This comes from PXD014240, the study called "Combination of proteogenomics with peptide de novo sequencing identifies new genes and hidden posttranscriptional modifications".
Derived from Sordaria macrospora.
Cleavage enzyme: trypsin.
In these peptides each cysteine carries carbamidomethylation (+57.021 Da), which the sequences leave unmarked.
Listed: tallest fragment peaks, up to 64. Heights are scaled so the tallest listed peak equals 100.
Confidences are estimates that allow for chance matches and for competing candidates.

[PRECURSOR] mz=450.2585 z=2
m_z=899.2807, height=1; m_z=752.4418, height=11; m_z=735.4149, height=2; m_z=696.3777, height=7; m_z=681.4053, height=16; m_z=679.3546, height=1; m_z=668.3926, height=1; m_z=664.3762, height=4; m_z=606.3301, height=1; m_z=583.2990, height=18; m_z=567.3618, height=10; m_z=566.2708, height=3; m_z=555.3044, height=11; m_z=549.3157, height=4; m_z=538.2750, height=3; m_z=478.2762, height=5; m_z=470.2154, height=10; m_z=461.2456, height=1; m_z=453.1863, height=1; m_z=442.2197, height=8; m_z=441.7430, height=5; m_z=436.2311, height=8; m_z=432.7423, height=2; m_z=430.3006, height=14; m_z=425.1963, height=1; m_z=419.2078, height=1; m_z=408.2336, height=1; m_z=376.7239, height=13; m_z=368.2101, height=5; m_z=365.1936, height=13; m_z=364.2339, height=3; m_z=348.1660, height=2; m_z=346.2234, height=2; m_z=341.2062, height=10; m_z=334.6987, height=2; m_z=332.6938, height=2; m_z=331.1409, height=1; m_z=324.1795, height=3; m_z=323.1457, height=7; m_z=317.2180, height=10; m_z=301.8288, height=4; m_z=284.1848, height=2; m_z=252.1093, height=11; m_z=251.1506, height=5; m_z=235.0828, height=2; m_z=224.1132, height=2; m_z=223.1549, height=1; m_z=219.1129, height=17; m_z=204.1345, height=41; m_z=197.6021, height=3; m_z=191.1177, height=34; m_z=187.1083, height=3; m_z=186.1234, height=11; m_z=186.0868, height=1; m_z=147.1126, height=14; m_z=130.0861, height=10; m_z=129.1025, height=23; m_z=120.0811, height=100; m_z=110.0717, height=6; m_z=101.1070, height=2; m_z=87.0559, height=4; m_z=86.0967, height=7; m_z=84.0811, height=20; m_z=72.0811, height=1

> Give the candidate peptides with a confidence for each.
FANHLIGK (99%)

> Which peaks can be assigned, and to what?
84.0811 immonium K-NH3; 86.0967 immonium L/I; 87.0559 immonium N; 101.1070 immonium K; 110.0717 immonium H; 120.0811 immonium F; 129.1025 y1-H2O; 130.0861 y1-NH3; 147.1126 y1; 186.0868 internal AN; 186.1234 y2-H2O; 187.1083 y2-NH3; 191.1177 a2; 204.1345 y2; 219.1129 b2; 223.1549 internal HL-CO; 224.1132 internal NH-CO; 251.1506 internal HL; 252.1093 internal NH; 284.1848 y5^2; 317.2180 y3; 323.1457 internal ANH; 332.6938 y6-NH3^2; 341.2062 y6^2; 364.2339 internal HLI; 365.1936 internal NHL; 368.2101 y7-NH3^2; 376.7239 y7^2; 430.3006 y4; 436.2311 internal ANHL; 441.7430 precursor-NH3^2; 442.2197 a4; 453.1863 b4-NH3; 470.2154 b4; 478.2762 internal NHLI; 555.3044 a5; 566.2708 b5-NH3; 567.3618 y5; 583.2990 b5; 664.3762 y6-NH3; 668.3926 a6; 679.3546 b6-NH3; 681.4053 y6; 696.3777 b6; 735.4149 y7-NH3; 752.4418 y7

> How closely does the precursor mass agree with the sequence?
The deviation from the calculated m/z of 450.2585 is 0.0 ppm.

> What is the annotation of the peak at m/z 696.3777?
The identity of the m/z 696.3777 peak is b6: the first 6 residues (FANHLI), charge 1+.